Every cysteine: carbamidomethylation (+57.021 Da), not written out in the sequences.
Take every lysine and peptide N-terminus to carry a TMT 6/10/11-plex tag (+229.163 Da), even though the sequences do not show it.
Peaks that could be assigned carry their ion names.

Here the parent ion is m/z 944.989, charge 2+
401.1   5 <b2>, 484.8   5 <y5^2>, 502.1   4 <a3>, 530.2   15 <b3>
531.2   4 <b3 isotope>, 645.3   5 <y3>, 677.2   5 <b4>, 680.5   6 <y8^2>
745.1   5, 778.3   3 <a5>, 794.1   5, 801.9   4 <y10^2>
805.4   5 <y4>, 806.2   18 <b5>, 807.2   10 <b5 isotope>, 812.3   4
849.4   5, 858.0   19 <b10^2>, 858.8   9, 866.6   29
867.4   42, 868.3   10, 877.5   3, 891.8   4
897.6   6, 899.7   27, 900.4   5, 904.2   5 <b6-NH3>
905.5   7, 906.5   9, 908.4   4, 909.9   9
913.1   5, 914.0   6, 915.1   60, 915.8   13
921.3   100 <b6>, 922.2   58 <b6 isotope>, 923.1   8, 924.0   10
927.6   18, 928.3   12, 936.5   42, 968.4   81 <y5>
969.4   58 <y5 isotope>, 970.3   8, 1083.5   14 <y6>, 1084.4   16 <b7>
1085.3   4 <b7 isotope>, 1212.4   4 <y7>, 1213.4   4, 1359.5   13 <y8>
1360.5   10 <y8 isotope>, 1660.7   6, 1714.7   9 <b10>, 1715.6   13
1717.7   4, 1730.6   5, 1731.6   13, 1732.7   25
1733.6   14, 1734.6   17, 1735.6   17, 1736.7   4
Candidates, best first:
#1 GNEFEDYCLKR (99%)
Mods: only the fixed ones | Molecular formula: C77[13C]8H131N19[15N]2O25S | Calculated monoisotopic mass: 1887.9555 Da | Explained intensity: 50% | From protein: Probable ATP-dependent RNA helicase DDX6 (DDX6, P26196) | Species: Homo sapiens | Measured neutral mass: 1887.963 Da | Order taken from the database: L9-K10

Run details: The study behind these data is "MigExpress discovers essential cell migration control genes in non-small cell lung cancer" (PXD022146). The sample analysed here came from Homo sapiens. Recorded for this sample: material: cultured cells (cell lysate); medium: RPMI with 10% FBS. Digested with trypsin. For these measurements the instrument was Orbitrap Fusion Lumos and fragmentation was done by CID. Fragment m/z values are accurate only to about 0.5.